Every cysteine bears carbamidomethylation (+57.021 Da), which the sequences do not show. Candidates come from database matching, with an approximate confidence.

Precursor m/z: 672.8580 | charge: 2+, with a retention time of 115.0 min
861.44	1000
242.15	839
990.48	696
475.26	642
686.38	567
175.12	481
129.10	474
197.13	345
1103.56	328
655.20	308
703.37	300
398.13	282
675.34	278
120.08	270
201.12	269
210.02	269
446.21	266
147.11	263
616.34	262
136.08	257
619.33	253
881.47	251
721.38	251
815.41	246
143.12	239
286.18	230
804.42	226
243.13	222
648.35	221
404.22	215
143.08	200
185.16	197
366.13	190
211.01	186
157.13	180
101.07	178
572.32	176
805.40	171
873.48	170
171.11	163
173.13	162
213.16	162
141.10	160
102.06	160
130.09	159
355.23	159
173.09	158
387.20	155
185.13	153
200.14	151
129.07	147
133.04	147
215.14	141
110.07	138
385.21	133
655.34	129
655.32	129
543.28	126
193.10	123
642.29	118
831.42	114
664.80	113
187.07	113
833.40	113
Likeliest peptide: AAVLEGTSGAELAR, probability 99%
PTMs: none | Elemental formula: C56H97N17O21 | Theoretical neutral mass: 1343.7045 Da | Backbone bonds with an ion: 8 of 13 | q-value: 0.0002 | Order taken from the database: G9-A13
Marked peaks: 102.06 (E immonium) | 143.08 (b2) | 175.12 (y1) | 242.15 (b3) | 355.23 (b4) | 385.21 (int AELA) | 543.28 (y11-H2O++) | 616.34 (y6) | 703.37 (y7) | 804.42 (y8) | 861.44 (y9) | 990.48 (y10) | 1103.56 (y11)

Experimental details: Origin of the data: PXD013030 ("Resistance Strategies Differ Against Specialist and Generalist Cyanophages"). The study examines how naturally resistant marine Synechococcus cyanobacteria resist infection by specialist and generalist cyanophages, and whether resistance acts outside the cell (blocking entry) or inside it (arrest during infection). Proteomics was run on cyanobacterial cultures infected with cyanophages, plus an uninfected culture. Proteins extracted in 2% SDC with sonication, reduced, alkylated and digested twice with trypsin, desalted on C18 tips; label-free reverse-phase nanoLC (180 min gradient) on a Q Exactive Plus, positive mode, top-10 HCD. Sample details: organism: Synechococcus; treatment: cyanophage infection. Proteolytic enzyme: trypsin. Precursor fragmentation: HCD.